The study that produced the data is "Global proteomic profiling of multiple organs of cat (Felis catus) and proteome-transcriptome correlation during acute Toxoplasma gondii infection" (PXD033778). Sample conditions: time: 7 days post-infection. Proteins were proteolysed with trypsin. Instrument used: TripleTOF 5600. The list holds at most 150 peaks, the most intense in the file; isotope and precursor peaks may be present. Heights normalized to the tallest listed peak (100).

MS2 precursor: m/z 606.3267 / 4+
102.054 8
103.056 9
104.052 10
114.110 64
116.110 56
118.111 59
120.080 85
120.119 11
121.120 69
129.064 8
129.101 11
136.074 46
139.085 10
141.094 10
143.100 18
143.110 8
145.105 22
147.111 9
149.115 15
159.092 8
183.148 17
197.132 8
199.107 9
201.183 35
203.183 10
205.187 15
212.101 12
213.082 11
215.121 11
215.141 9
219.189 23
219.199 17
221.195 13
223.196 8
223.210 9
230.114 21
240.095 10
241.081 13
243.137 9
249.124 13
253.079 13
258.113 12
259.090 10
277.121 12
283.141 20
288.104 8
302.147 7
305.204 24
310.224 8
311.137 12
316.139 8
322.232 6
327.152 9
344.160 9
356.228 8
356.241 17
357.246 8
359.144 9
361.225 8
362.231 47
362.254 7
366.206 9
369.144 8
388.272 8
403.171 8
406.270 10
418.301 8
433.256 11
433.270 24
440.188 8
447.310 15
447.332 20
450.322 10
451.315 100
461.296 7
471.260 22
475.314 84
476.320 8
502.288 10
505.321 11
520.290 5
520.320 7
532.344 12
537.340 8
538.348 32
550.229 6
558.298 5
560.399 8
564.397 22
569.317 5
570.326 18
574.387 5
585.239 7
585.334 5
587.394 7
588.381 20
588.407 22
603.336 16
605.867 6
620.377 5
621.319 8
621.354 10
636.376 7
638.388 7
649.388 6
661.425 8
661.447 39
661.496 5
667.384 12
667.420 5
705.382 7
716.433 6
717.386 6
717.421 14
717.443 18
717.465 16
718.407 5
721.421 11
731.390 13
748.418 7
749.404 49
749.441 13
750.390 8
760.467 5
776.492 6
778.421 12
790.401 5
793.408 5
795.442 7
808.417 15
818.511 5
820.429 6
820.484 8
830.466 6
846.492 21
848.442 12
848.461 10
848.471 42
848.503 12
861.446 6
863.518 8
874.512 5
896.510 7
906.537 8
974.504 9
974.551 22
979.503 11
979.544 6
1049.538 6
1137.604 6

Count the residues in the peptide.
It has 15 residues.

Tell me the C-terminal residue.
It is lysine (K).

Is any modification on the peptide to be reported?
Yes, an iTRAQ 8-plex tag on the N-terminus and an iTRAQ 8-plex tag on K15.

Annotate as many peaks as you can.
y1: 451.315
y2: 538.348
y3: 667.384
y4: 795.442
y5: 896.510
y13++: 974.504
b1: 362.231
b2: 475.314
b3: 588.407
b4: 717.443
b5: 846.492
b6: 974.551
b7: 1137.604
y3-H2O: 649.388
y4-NH3: 778.421
a3: 560.399
immonium E: 102.054
immonium Y: 136.074
tag reporter: 114.110
tag reporter: 116.110
tag reporter: 118.111
tag reporter: 120.119
tag reporter: 121.120
b2 isotope: 476.320

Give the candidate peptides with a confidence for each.
(itraq8)-GLLEEQYFELTQESK(itraq8)
ID confidence: very strong, 99%
Lower-ranked matches: none close

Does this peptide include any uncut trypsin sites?
No site was missed.

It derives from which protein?
Rho-associated protein kinase (ROCK1, A0ABI7WP36), residues 907 to 921.